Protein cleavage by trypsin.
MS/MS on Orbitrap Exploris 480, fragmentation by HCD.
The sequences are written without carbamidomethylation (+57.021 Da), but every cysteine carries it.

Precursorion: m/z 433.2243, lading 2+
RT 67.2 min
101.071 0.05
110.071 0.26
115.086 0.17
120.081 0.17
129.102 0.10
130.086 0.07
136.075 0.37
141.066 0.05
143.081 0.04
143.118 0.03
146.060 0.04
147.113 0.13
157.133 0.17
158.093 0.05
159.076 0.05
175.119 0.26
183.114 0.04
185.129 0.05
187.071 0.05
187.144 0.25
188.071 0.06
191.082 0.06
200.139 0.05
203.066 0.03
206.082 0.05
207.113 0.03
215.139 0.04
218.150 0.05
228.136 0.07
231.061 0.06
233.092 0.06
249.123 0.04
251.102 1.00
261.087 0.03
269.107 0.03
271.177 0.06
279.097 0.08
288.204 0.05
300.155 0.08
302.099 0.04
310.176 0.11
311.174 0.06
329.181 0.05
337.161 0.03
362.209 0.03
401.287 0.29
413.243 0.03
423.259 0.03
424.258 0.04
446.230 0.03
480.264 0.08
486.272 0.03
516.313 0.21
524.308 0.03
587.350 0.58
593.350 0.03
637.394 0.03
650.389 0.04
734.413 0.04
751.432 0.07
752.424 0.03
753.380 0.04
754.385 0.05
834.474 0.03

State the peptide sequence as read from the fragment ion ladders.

At charge 2+, a precursor m/z of 433.2243 gives a neutral mass of 864.434 Da.

y-ion series, C-terminus onward, starting at 19.018 (water plus a proton):
y1 175.119: +156.101 = R
y2 288.204: +113.085 = L/I
y3 401.287: +113.083 = L/I
y4 516.313: +115.026 = D
y5 587.350: +71.037 = A
Subtracting the last y ion from MH+: 278.09 = a gap that fits D + Y, or F + M, or M + M(+15.99) (order open)

So far the sequence reads <gap 278.09>ADLLR, with masses in place of the unread parts. Mass does not tell L from I, so L stands for either.

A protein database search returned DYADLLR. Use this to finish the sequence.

278.09 = DY (calculated 278.090)
The whole peptide comes to 864.434 Da, against 864.434 measured.

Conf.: confident
Fragment ions: 175.119: y1, 288.204: y2, 401.287: y3, 516.313: y4, 587.350: y5, 279.097: b2, 158.093: y1-NH3, 271.177: y2-NH3, 261.087: b2-H2O, 251.102: a2, 159.076: int(AD-CO), 187.071: int(AD), 300.155: int(ADL), 136.075: Imm-Y
Probable second peptide in the scan: INLTLYK, charge 2, m/z 432.76; its peaks: 147.113: y1, 228.136: b2, 310.176: y2, 423.259: y3, 524.308: y4, 637.394: y5, 751.432: y6